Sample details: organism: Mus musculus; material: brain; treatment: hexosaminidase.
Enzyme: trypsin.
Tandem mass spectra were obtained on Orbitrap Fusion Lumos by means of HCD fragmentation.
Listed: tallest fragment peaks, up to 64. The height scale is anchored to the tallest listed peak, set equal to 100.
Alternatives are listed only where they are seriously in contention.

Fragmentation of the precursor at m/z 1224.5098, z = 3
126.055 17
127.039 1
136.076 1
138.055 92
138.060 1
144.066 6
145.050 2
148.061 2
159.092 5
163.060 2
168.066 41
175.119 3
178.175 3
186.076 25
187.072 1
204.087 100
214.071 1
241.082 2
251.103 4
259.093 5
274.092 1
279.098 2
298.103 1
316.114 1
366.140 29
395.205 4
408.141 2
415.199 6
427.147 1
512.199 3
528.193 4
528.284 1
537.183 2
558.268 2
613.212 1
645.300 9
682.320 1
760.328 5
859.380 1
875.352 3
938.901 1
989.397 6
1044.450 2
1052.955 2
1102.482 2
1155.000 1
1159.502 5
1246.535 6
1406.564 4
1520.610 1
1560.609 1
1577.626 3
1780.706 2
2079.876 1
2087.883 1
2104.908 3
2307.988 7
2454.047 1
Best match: LDWLGNC[Carbamidomethyl]SGLNDDSYGYR carrying about 1566 Da of N-glycan of unsettled composition, taking the precursor as the M+1 isotope peak
How sure: 90%
Fragment ions: y1 at 175.119 | y3 at 395.205 | y4 at 558.268 | y5 at 645.300 | y6 at 760.328 | y7 at 875.352 | y8 at 989.397 | y9 at 1102.482 | y10 at 1159.502 | y11 at 1246.535 | y12 at 1406.564 | y13 at 1520.610 | y14 at 1577.626 | y16++ at 938.901 | b3 at 415.199 | b4 at 528.284 | b7 at 859.380 | y14-NH3 at 1560.609 | b6-NH3 at 682.320 | HexNAc fragment at 138.055 | HexNAc fragment at 144.066 | HexNAc-2H2O at 168.066 | HexNAc-H2O at 186.076 | HexNAc at 204.087 | HexHexNAc at 366.140 | HexHexNAcFuc at 512.199 | Hex2HexNAc at 528.193 | Y0++ at 1052.955 | Y0 at 2104.908 | Y1 at 2307.988 | Y1+Fuc at 2454.047 | int(SY) at 251.103 | immonium Y at 136.076 | immonium W at 159.092